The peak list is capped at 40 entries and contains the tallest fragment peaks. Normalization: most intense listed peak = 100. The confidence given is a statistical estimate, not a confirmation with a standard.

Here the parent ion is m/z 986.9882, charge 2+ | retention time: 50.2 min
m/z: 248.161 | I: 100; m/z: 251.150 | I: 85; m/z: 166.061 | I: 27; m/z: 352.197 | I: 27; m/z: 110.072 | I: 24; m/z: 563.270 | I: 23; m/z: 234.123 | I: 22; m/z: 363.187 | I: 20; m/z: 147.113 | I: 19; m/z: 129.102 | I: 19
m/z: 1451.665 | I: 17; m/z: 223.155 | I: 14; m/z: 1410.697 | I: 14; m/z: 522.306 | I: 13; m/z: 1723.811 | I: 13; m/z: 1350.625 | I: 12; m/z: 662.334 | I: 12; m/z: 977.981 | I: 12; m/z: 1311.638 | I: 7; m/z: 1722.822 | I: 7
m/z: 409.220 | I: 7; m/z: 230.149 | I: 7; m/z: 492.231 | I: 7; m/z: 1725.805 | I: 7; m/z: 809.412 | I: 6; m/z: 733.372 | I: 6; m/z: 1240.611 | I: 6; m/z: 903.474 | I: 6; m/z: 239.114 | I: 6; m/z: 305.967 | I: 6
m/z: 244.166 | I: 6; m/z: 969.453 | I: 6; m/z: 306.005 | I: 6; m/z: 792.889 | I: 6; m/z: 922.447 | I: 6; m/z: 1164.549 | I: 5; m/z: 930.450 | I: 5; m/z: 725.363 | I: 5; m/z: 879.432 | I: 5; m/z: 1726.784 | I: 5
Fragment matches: 147.113 [y1] | 248.161 [y2] | 363.187 [y3] | 492.231 [y4] | 563.270 [y5] | 662.334 [y6] | 733.372 [y7] | 903.474 [y9] | 1164.549 [y11] | 1350.625 [y13] | 1451.665 [y14] | 1722.822 [y17] | 930.450 [y18²⁺] | 251.150 [b2] | 352.197 [b3] | 409.220 [b4] | 522.306 [b5] | 809.412 [b8] | 969.453 [b9] | 1240.611 [b12] | 1311.638 [b13] | 1410.697 [b14] | 1725.805 [b17] | 129.102 [y1-H2O] | 230.149 [y2-H2O] | 223.155 [a2] | 977.981 [precursor-H2O²⁺] | 239.114 [int HT] | 110.072 [immonium H] | 1723.811 [y17+i]
Top candidate: IHTGLTADC[Carbamidomethyl]TGLAVAEDTK
Probability correct: 0.99
Other contenders: none found
Modified residues: carbamidomethylation on C9 | Molecular formula: C82H137N23O31S | Precursor error: +2.4 ppm | Matched intensity: 85% | Observed mass: 1971.962 Da | Stretches of unproven order: A7-D8, G11-L12

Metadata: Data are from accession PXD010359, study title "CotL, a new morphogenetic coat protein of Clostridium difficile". The sample is from Clostridioides difficile 630. Experimental condition: strain: 630; material: spores; extract: total spore proteins, urea 8 M. The proteins underwent trypsin digestion. Data were collected with HCD fragmentation on Q Exactive HF.